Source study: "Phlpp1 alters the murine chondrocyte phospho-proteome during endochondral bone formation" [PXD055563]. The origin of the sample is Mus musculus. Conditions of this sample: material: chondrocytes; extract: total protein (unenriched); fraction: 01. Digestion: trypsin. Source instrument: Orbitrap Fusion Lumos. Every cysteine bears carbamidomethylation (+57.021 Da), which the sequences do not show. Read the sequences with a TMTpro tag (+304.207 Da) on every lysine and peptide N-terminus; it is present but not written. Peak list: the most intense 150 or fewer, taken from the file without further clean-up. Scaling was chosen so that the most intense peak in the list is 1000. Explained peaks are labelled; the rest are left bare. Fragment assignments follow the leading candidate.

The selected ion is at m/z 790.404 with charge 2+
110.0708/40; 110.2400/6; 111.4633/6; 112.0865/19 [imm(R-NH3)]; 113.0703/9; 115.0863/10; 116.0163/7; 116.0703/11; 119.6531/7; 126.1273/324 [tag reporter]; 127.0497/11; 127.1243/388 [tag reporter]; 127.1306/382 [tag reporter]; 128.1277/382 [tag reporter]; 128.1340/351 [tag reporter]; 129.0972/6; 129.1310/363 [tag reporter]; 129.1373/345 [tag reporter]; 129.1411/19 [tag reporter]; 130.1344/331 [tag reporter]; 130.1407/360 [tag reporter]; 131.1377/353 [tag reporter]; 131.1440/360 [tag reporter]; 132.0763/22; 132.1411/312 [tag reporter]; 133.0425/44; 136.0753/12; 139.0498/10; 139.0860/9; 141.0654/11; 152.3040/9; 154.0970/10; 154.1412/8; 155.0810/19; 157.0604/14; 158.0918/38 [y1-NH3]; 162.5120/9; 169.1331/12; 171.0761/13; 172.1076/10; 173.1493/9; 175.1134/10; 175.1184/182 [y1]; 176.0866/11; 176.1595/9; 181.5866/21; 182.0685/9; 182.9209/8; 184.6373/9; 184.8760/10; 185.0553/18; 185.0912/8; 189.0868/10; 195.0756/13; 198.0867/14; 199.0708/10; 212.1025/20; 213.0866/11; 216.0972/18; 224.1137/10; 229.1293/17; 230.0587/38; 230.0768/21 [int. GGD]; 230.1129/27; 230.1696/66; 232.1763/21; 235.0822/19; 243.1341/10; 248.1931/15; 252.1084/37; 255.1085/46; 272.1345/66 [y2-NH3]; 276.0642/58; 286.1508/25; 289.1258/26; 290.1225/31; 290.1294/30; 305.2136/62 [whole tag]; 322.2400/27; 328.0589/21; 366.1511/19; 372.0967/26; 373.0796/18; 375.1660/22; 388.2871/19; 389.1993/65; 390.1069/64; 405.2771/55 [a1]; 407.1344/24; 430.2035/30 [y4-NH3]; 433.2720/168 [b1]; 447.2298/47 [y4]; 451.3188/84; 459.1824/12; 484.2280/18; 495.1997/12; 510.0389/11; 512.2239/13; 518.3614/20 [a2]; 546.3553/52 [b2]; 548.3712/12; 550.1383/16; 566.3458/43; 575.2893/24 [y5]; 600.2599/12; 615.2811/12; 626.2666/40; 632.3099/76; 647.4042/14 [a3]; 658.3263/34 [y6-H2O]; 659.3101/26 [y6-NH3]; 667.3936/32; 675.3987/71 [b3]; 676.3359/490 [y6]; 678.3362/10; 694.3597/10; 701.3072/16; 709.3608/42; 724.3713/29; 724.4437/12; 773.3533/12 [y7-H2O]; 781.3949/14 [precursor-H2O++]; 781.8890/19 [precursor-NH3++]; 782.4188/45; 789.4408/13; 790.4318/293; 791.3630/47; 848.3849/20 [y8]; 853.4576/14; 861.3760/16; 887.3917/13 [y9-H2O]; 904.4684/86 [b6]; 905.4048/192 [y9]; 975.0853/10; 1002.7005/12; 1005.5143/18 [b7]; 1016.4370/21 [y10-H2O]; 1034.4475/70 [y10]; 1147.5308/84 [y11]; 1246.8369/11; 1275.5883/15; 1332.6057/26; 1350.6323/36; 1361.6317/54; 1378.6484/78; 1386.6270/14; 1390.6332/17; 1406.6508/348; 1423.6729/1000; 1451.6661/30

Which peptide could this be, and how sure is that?
* QLEGGDTQGTNR - 99%

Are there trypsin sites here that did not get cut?
It has none.

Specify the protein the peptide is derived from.
Histone-lysine N-methyltransferase SETD1A (Setd1a, E9PYH6), residues 1529 to 1540 (other genes whose proteins hold it: 1).

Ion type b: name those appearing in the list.
b1, b2, b3, b6 and b7.